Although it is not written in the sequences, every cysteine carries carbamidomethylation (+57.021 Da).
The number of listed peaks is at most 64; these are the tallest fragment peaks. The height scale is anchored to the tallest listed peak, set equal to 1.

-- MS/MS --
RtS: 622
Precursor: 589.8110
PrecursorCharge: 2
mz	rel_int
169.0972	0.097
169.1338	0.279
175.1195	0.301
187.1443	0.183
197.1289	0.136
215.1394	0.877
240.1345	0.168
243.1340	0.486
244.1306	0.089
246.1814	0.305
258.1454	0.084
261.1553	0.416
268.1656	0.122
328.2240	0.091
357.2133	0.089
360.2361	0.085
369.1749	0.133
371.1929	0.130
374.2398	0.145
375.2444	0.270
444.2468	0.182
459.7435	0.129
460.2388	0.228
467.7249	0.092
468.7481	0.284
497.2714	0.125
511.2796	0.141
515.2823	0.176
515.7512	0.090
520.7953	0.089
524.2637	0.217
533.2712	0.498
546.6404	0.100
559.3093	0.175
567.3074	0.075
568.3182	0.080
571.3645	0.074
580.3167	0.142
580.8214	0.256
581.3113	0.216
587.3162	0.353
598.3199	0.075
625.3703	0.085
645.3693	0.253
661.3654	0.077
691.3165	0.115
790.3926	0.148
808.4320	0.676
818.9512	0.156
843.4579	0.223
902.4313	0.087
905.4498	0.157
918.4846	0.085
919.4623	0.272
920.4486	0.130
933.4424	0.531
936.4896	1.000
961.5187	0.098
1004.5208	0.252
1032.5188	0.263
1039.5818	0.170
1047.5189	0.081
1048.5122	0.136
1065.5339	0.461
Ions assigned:
* 936.4896 = y7
* 215.1394 = a2
* 808.4320 = y6
* 933.4424 = b7
* 533.2712 = y8(2+)
* 243.1340 = b2
* 1065.5339 = y8
* 246.1814 = y2
* 468.7481 = y7(2+)
* 919.4623 = y7-17
* 1032.5188 = b8
* 645.3693 = y5
* 1004.5208 = a8
* 460.2388 = y7-17(2+)
* 524.2637 = y8-18(2+)
* 905.4498 = a7
* 1048.5122 = y8-17
* 371.1929 = b3
* 459.7435 = y7-18(2+)
* 357.2133 = y3-18
* 918.4846 = y7-18
* 1047.5189 = y8-18
Assignment: IEQYNREVK - almost certain, 99%
Mods: none
Chemical formula: C51H83N15O17
Precursor mass error: -1.4 ppm
Bond coverage: 6 of 8
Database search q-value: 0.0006
Neutral mass: 1177.607 Da
Further peaks fit a co-eluting peptide: KPAAEKTPVAEKAPAEK (3+, m/z 589.00): y4 444.2468, b5 497.2714, y5 515.2823, b6 625.3703, y8 843.4579, y10 1039.5818

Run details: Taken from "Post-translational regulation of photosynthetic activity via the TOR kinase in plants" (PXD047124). Derived from Nicotiana benthamiana. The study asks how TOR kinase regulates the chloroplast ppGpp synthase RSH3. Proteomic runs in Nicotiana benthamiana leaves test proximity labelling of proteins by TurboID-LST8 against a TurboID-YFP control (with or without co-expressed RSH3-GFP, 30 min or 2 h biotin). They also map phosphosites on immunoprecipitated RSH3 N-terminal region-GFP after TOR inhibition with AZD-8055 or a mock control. Conditions of this sample: material: leaf; treatment: vehicle (DMSO). The peptides result from digestion with trypsin. The fragmentation method was HCD, and the measurements were made on Q Exactive.